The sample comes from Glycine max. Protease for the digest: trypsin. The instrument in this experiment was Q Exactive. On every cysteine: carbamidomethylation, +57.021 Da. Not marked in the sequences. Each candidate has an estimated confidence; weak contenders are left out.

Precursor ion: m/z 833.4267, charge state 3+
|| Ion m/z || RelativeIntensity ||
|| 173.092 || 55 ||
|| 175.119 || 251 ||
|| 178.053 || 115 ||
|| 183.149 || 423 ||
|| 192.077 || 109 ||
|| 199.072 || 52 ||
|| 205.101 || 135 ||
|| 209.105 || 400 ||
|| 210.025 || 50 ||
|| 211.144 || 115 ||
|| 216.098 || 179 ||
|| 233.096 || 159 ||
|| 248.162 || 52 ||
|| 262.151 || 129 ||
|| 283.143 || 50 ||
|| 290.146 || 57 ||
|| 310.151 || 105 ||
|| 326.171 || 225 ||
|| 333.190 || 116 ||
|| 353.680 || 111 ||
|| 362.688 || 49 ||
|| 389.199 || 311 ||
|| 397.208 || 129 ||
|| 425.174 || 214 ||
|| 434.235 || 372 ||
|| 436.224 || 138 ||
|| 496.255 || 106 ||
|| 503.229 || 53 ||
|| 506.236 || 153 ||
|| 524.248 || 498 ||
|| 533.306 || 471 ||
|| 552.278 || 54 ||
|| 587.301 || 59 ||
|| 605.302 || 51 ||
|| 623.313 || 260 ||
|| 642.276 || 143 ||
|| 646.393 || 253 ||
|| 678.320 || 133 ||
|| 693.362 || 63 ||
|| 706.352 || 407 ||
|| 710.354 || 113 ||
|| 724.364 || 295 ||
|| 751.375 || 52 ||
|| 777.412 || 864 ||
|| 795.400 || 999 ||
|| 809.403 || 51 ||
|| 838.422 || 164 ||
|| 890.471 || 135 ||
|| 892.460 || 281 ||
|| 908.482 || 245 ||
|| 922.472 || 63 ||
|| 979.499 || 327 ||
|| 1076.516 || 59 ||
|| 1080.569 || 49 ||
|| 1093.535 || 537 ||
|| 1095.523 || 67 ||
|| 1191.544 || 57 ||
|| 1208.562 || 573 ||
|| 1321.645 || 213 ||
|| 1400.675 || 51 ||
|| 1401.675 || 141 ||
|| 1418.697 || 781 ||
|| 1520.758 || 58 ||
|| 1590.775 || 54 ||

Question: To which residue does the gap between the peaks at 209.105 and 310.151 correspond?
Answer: That is a gap of 101.046, so it matches threonine (T) (residue mass 101.048).

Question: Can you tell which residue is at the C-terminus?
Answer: Arginine (R).

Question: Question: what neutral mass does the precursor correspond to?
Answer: With 1.00728 as the proton mass, (m/z − 1.00728) × 3 = 2497.258 Da.

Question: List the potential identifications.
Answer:
* AHTDVVTAIATPIDNSDMIVTASR | 0.99

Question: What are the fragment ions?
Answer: 175.119 = y1, 262.151 = y2, 333.190 = y3, 434.235 = y4, 533.306 = y5, 646.393 = y6, 892.460 = y8, 979.499 = y9, 1093.535 = y10, 1208.562 = y11, 1321.645 = y12, 1418.697 = y13, 1590.775 = y15, 209.105 = b2, 310.151 = b3, 425.174 = b4, 524.248 = b5, 623.313 = b6, 724.364 = b7, 362.688 = b7++, 795.400 = b8, 908.482 = b9, 1080.569 = b11, 1076.516 = y10-NH3, 1191.544 = y11-NH3, 1400.675 = y13-H2O, 1401.675 = y13-NH3, 506.236 = b5-H2O, 605.302 = b6-H2O, 706.352 = b7-H2O, 353.680 = b7-H2O++, 389.199 = b8-H2O++, 890.471 = b9-H2O, 751.375 = b15-H2O++, 496.255 = a5, 173.092 = int. TA, 183.149 = int. PI-CO, 211.144 = int. PI, 326.171 = int. PID, 642.276 = int. PIDNSD

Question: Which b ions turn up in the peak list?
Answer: b2, b3, b4, b5, b6, b7, b8, b9 and b11.

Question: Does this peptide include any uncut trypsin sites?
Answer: The peptide contains none.